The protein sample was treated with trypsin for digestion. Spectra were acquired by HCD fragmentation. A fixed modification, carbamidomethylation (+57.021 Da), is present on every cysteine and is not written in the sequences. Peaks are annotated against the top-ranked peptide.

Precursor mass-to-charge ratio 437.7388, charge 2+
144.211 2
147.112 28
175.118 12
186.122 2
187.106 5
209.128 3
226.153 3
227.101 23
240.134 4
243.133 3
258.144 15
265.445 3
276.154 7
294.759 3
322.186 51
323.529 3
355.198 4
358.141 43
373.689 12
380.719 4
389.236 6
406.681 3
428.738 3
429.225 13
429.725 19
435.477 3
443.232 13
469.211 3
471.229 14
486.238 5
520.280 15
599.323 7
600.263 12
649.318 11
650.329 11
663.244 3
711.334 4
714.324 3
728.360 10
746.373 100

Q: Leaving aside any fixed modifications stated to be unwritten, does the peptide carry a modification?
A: No modification to report.

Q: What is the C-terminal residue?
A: Lysine, written K.

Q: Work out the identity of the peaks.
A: y1 +K = 147.112, y2 +E = 276.154, y3 +I = 389.236, y4 +M = 520.280, y5 +E = 649.318, y6 +P = 746.373, y6^2 = 373.689, b2 +KP = 226.153, b3 +E = 355.198, b4 +M = 486.238, b5 +I = 599.323, b6 +E = 728.360, y2-H2O = 258.144, b2-NH3 = 209.128, b4-NH3 = 469.211, b6-NH3 = 711.334, parent-H2O^2 = 428.738, parent-NH3^2 = 429.225, int(PE) = 227.101, int(IE) = 243.133, int(PEM) = 358.141, int(PEMIE) = 600.263

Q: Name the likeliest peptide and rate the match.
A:
- KPEMIEK - 0.99

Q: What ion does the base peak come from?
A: It is y6 at m/z 746.373: the last 6 residues (PEMIEK), charge 1+.

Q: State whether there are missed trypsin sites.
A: Missed cleavages: none.

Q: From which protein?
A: Bacterial non-heme ferritin (ftnA, P0A9A0, Escherichia coli), residues 3 to 9 (not unique: other genes encoding it, 1).